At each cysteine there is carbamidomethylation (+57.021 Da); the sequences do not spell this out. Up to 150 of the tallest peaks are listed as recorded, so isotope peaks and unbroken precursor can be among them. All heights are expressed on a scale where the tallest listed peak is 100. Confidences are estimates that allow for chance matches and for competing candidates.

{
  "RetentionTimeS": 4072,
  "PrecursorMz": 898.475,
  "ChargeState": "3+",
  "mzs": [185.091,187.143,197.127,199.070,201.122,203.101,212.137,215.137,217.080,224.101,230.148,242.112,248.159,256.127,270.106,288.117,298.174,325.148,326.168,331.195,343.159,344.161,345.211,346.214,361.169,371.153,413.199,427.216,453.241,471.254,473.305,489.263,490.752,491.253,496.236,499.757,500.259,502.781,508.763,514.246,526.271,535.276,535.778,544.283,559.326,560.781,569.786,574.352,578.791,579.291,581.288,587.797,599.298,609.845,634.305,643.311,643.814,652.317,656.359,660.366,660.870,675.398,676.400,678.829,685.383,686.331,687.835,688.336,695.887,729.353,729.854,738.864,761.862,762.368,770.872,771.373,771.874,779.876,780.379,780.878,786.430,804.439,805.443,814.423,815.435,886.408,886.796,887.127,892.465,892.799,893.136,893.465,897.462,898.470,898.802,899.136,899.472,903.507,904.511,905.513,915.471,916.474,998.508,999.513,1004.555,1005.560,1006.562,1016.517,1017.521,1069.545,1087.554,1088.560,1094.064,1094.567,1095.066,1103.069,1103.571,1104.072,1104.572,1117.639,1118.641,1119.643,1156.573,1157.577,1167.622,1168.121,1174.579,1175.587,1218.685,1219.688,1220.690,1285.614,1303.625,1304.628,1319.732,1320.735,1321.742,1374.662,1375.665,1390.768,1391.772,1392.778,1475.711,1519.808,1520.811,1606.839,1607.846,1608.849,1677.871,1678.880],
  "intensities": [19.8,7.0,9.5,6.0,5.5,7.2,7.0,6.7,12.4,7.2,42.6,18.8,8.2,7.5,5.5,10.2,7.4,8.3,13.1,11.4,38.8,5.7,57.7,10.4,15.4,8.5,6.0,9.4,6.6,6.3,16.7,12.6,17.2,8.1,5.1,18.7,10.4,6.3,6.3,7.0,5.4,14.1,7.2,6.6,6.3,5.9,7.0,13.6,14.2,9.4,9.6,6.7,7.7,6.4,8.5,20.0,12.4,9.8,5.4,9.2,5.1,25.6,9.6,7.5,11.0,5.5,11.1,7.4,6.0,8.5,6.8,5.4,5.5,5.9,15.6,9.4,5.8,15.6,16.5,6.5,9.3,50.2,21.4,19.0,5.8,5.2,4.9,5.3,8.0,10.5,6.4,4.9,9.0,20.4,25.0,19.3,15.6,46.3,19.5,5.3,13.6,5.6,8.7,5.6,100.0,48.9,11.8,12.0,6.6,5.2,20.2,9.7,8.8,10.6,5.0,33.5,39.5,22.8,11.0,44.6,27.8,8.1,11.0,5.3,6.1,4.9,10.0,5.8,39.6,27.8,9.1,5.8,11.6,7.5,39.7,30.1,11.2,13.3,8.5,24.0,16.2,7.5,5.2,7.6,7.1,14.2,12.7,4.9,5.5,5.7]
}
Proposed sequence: GTTTKPVETTASEATTLTVETTKPTK
Estimated probability: 99%
Modifications: none
Formula: C114H197N29O45
Calculated mass: 2692.4018 Da
Explained intensity: 88%
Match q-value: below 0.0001
Source protein: VWFD domain-containing protein (A0A671UB16)
Position in protein: 1334-1359
Species: Sparus aurata
Measured neutral mass: 2692.403 Da
Peak labels:
248.159: y2 +TK
345.211: y3 +P
473.305: y4 +K
574.352: y5 +T
675.398: y6 +T
804.439: y7 +E
903.507: y8 +V
1004.555: y9 +T
502.781: y9++
1117.639: y10 +L
559.326: y10++
1218.685: y11 +T
609.845: y11++
1319.732: y12 +T
660.366: y12++
1390.768: y13 +A
695.887: y13++
1519.808: y14 +E
1606.839: y15 +S
1677.871: y16 +A
1103.069: y21++
361.169: b4
489.263: b5 +K
685.383: b7 +PV
814.423: b8 +E
915.471: b9 +T
1016.517: b10 +T
508.763: b10++
1087.554: b11 +A
544.283: b11++
1174.579: b12 +S
587.797: b12++
1303.625: b13 +E
652.317: b13++
1374.662: b14 +A
687.835: b14++
1475.711: b15 +T
230.148: y2-H2O
786.430: y7-H2O
1094.064: y21-H2O++
242.112: b3-H2O
343.159: b4-H2O
471.254: b5-H2O
998.508: b10-H2O
499.757: b10-H2O++
1069.545: b11-H2O
535.276: b11-H2O++
1156.573: b12-H2O
578.791: b12-H2O++
1285.614: b13-H2O
643.311: b13-H2O++
678.829: b14-H2O++
729.353: b15-H2O++
779.876: b16-H2O++
892.465: prec-H2O+++
898.470: prec+++
185.091: int. TT-H2O
187.143: int. TL-CO
197.127: int. PV
199.070: int. SE-H2O
201.122: int. TV
203.101: int. TT
215.137: int. TL
217.080: int. SE
270.106: int. ASE-H2O
288.117: int. ASE
326.168: int. PVE
331.195: int. TTK
427.216: int. PVET
599.298: int. PVETTA
344.161: b4-H2O 13C
346.214: y3 13C
500.259: b10-H2O++ 13C
535.778: b11-H2O++ 13C
579.291: b12-H2O++ 13C
643.814: b13-H2O++ 13C
660.870: y12++ 13C
676.400: y6 13C
688.336: b14++ 13C
729.854: b15-H2O++ 13C
780.379: b16-H2O++ 13C
780.878: b16-H2O++ 13C2
805.443: y7 13C
892.799: prec-H2O+++ 13C
893.136: prec-H2O+++ 13C2
893.465: prec-H2O+++ 13C3
898.802: prec+++ 13C
899.136: prec+++ 13C2
899.472: prec+++ 13C3
904.511: y8 13C
905.513: y8 13C2
916.474: b9 13C
999.513: b10-H2O 13C
1005.560: y9 13C
1006.562: y9 13C2
1017.521: b10 13C
1088.560: b11 13C
1094.567: y21-H2O++ 13C
1095.066: y21-H2O++ 13C2
1103.571: y21++ 13C
1104.072: y21++ 13C2
1104.572: y21++ 13C3
1118.641: y10 13C
1119.643: y10 13C2
1157.577: b12-H2O 13C
1175.587: b12 13C
1219.688: y11 13C
1220.690: y11 13C2
1304.628: b13 13C
1320.735: y12 13C
1321.742: y12 13C2
1375.665: b14 13C
1391.772: y13 13C
1392.778: y13 13C2
1520.811: y14 13C
1607.846: y15 13C
1608.849: y15 13C2
1678.880: y16 13C

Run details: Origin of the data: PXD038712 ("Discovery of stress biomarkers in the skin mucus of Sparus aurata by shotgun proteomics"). The sample was taken from Sparus aurata. Sample conditions: material: skin mucus; treatment: hypoxia. Proteins were digested with trypsin. Acquisition was done on Q Exactive.